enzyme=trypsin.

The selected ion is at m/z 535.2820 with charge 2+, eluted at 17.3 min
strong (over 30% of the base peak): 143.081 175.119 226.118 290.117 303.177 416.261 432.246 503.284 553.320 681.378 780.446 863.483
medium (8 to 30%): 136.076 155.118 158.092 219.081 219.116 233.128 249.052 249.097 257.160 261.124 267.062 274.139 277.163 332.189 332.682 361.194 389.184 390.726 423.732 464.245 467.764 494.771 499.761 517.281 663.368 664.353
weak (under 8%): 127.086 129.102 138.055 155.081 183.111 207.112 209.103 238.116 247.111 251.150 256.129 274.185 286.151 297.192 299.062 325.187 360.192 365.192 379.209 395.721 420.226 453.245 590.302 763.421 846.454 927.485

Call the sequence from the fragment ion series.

The precursor's neutral mass is 1068.549 Da, given m/z 535.2820 and charge 2+.

y ladder as read from the C-terminus, with water plus a proton (19.018) as the base:
y1 175.119: +156.101 = R
y2 303.177: +128.058 = Q
y3 416.261: +113.084 = L/I
y4 553.320: +137.059 = H
y5 681.378: +128.058 = Q
y6 780.446: +99.068 = V
y7 927.485: +147.039 = M(+15.99)
What is left from the last y ion to MH+: 142.07 = a gap consistent with A + A

b series | from N-terminus | start H+ (1.007):
b2 143.081: +142.074 = a gap consistent with A + A
b3 290.117: +147.036 = M(+15.99)
b4 389.184: +99.067 = V

What the steps support is [142.074]M[Oxidation]VQHLQR; they leave the rest open. Leu and Ile weigh the same, so both are written L.

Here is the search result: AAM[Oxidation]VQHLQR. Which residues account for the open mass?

AA weighs 142.074, for the gap of 142.074.
Total: 1068.550 Da calculated, 1068.549 Da from the precursor.

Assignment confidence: 99%
Fragment matches: 143.081 is b2, 158.092 is y1-NH3, 175.119 is y1, 219.081 is int. AM[Oxidation], 219.116 is int. M[Oxidation]V-CO, 226.118 is b3-CH4SO, 247.111 is int. M[Oxidation]V, 251.150 is int. HL, 277.163 is y4^2, 286.151 is y2-NH3, 290.117 is b3, 303.177 is y2, 325.187 is b4-CH4SO, 332.682 is y5-NH3^2, 365.192 is int. VQH, 379.209 is int. QHL, 389.184 is b4, 390.726 is y6^2, 416.261 is y3, 432.246 is y7-CH4SO^2, 453.245 is b5-CH4SO, 464.245 is y7^2, 467.764 is y8-CH4SO^2, 499.761 is y8^2, 503.284 is p-CH4SO^2, 553.320 is y4, 590.302 is b6-CH4SO, 664.353 is y5-NH3, 681.378 is y5, 763.421 is y6-NH3, 780.446 is y6, 863.483 is y7-CH4SO, 927.485 is y7